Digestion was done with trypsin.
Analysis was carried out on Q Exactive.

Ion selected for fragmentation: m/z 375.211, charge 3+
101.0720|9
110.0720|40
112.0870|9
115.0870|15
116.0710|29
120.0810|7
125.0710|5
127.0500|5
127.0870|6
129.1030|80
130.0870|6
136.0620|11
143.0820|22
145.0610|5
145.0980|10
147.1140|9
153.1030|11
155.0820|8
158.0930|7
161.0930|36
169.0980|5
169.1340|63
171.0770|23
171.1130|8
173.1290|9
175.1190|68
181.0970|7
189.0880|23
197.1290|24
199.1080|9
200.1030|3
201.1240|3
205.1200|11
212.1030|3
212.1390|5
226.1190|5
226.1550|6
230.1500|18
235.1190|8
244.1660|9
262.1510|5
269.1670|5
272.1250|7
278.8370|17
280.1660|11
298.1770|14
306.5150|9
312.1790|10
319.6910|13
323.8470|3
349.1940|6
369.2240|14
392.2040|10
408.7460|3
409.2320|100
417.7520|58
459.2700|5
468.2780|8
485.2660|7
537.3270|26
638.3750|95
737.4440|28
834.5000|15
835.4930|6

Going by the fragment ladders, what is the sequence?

At charge 3+, a precursor m/z of 375.211 gives a neutral mass of 1122.611 Da.

y ladder from the C-terminus, baseline water + proton = 19.018:
y1 175.1190: +156.1012 = R
y2 312.1790: +137.0600 = H
y3 409.2320: +97.0530 = P
y4 537.3270: +128.0950 = K
y5 638.3750: +101.0480 = T
y6 737.4440: +99.0690 = V
y7 834.5000: +97.0560 = P
From the final y ion to the whole peptide (MH+): 289.12 = residues not identified by this step

These steps get as far as (289.12 Da)PVTKPHR, leaving the gaps open.

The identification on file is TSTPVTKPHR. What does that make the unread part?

Gap 289.12 -> TST (289.127)
Its calculated mass is 1122.615 Da, and the precursor gives 1122.611.

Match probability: 99%
What each peak is: 175.1190 [y1], 312.1790 [y2], 409.2320 [y3], 205.1200 [y3++], 537.3270 [y4], 269.1670 [y4++], 638.3750 [y5], 319.6910 [y5++], 737.4440 [y6], 369.2240 [y6++], 834.5000 [y7], 417.7520 [y7++], 278.8370 [y7+++], 468.2780 [y8++], 189.0880 [b2], 158.0930 [y1-NH3], 392.2040 [y3-NH3], 408.7460 [y7-H2O++], 459.2700 [y8-H2O++], 171.0770 [b2-H2O], 272.1250 [b3-H2O], 161.0930 [a2], 169.1340 [int. PV-CO], 171.1130 [int. TP-CO], 173.1290 [int. VT-CO], 181.0970 [int. TP-H2O], 197.1290 [int. PV], 199.1080 [int. TP], 201.1240 [int. VT], 212.1390 [int. TK-H2O], 226.1550 [int. KP], 230.1500 [int. TK], 235.1190 [int. PH], 280.1660 [int. TPV-H2O], 298.1770 [int. TPV], 110.0720 [H immonium], 112.0870 [R-NH3 immonium]